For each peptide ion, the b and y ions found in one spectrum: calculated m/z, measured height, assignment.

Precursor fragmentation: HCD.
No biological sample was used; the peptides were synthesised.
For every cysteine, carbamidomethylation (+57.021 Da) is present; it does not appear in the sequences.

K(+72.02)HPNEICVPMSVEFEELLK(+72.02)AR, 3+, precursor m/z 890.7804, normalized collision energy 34
175.119 / 100 [y1]
246.156 / 47 [y2]
338.182 / 48 [b2]
446.272 / 81 [y3]
559.356 / 70 [y4]
672.440 / 50 [y5]
678.321 / 35 [b5]
791.405 / 45 [b6]
801.483 / 54 [y6]
930.525 / 58 [y7]
1077.594 / 81 [y8]
1206.636 / 67 [y9]
1305.705 / 15 [y10]
1392.737 / 38 [y11]
1523.777 / 9 [y12]
1620.830 / 26 [y13]

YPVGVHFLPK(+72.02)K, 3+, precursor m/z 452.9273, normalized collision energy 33
147.113 / 39 [y1]
261.123 / 5 [b2]
327.174 / 2 [b6^2]
347.229 / 19 [y2]
421.250 / 27 [y6^2]
444.282 / 100 [y3]
499.295 / 17 [y8^2]
516.282 / 2 [b5]
548.829 / 18 [y9^2]
557.366 / 23 [y4]
597.356 / 11 [y10^2]
704.434 / 16 [y5]
841.493 / 14 [y6]
997.583 / 7 [y8]
1096.651 / 3 [y9]

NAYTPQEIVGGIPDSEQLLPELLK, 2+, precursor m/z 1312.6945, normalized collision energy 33
147.113 / 7 [y1]
186.087 / 11 [b2]
260.197 / 5 [y2]
349.151 / 27 [b3]
373.281 / 10 [y3]
450.198 / 11 [b4]
502.324 / 2 [y4]
599.376 / 100 [y5]
712.460 / 19 [y6]
804.352 / 5 [b7]
825.544 / 8 [y7]
917.436 / 3 [b8]
953.603 / 6 [y8]
1073.526 / 3 [b10]
1169.678 / 11 [y10]
1381.757 / 59 [y12]
1494.841 / 3 [y13]
1551.863 / 6 [y14]
1608.884 / 23 [y15]
1707.953 / 11 [y16]
1821.037 / 3 [y17]

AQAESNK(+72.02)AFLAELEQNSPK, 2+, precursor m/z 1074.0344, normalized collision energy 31
147.113 / 41 [y1]
200.103 / 40 [b2]
244.166 / 11 [y2]
271.140 / 36 [b3]
331.198 / 16 [y3]
445.241 / 24 [y4]
573.299 / 56 [y5]
601.258 / 40 [b6]
638.333 / 67 [y11^2]
702.342 / 66 [y6]
801.374 / 24 [b7]
815.426 / 13 [y7]
874.447 / 73 [y15^2]
944.468 / 62 [y8]
1015.505 / 94 [y9]
1128.589 / 44 [y10]
1203.600 / 5 [b11]
1275.658 / 53 [y11]
1346.695 / 100 [y12]
1546.811 / 13 [y13]
1660.854 / 6 [y14]
1702.828 / 8 [b15]
1747.886 / 30 [y15]

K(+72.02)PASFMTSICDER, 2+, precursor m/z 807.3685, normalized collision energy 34
175.119 / 62 [y1]
298.176 / 53 [b2]
304.162 / 100 [y2]
369.213 / 95 [b3]
419.188 / 13 [y3]
456.245 / 15 [b4]
603.314 / 6 [b5]
835.402 / 4 [b7]